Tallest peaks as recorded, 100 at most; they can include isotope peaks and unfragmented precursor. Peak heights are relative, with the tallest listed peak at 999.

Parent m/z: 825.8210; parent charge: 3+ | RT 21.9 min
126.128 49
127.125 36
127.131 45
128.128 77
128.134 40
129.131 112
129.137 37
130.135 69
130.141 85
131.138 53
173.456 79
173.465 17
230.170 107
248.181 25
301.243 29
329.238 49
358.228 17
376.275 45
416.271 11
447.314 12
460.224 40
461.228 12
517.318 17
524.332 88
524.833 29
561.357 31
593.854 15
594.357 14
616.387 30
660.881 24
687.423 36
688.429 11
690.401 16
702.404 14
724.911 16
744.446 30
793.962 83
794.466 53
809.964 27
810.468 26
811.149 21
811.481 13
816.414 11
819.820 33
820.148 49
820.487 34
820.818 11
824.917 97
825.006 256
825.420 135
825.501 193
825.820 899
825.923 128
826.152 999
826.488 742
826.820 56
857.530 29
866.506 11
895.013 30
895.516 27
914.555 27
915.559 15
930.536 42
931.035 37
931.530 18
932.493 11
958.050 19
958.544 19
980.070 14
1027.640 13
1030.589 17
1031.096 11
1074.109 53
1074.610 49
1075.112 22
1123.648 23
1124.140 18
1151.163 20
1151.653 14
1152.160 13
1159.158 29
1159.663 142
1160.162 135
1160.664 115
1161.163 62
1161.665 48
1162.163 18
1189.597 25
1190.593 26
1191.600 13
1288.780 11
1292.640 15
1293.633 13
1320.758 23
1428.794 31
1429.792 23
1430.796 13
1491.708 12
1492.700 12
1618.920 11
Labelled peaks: 126.128 -> tag reporter, 127.125 -> tag reporter, 127.131 -> tag reporter, 128.128 -> tag reporter, 128.134 -> tag reporter, 129.131 -> tag reporter, 129.137 -> tag reporter, 130.135 -> tag reporter, 130.141 -> tag reporter, 131.138 -> tag reporter, 230.170 -> tag ion, 301.243 -> a1, 329.238 -> b1, 376.275 -> y1, 416.271 -> b2, 447.314 -> y2, 517.318 -> b3, 524.332 -> y6++, 524.833 -> y6++ M+1, 561.357 -> y4, 616.387 -> b4, 660.881 -> y9++, 687.423 -> b5, 688.429 -> b5 M+1, 690.401 -> y5, 724.911 -> y10++, 744.446 -> b6, 809.964 -> y12++, 810.468 -> y12++ M+1, 819.820 -> p-H2O+++, 820.148 -> p-H2O+++ M+1, 820.487 -> p-H2O+++ M+2, 820.818 -> p-H2O+++ M+3, 825.820 -> p+++, 826.152 -> p+++ M+1, 826.488 -> p+++ M+2, 826.820 -> p+++ M+3, 857.530 -> b7, 866.506 -> y13++, 895.013 -> y14++, 895.516 -> y14++ M+1, 914.555 -> b8, 915.559 -> b8 M+1, 930.536 -> y15++, 931.035 -> y15++ M+1, 931.530 -> y15++ M+2, 958.050 -> b15++, 958.544 -> b15++ M+1, 980.070 -> y16++, 1027.640 -> b9, 1030.589 -> y17++, 1031.096 -> y17++ M+1, 1074.109 -> y18++, 1074.610 -> y18++ M+1, 1075.112 -> y18++ M+2, 1320.758 -> y9, 1428.794 -> b13, 1429.792 -> b13 M+1, 1430.796 -> b13 M+2, 1618.920 -> y12
Hits:
  [TMT6plex]-VSTVAGIGIQGTDK[TMT6plex]EGGAK[TMT6plex]	confident, 99%
Formula: C99[13C]12H190N25[15N]3O34 | Precursor error: +4.0 ppm | Matched intensity: 70% | Backbone bonds with an ion: 15 of 18 | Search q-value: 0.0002 | Measured neutral mass: 2474.441 Da

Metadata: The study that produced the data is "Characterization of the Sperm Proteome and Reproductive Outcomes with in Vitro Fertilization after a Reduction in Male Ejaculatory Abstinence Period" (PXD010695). Sample origin: Homo sapiens. Sample details: material: sperm from semen; clinical group: normal. Digested with trypsin. The mass spectrometer used was Orbitrap Fusion, with HCD as the fragmentation method.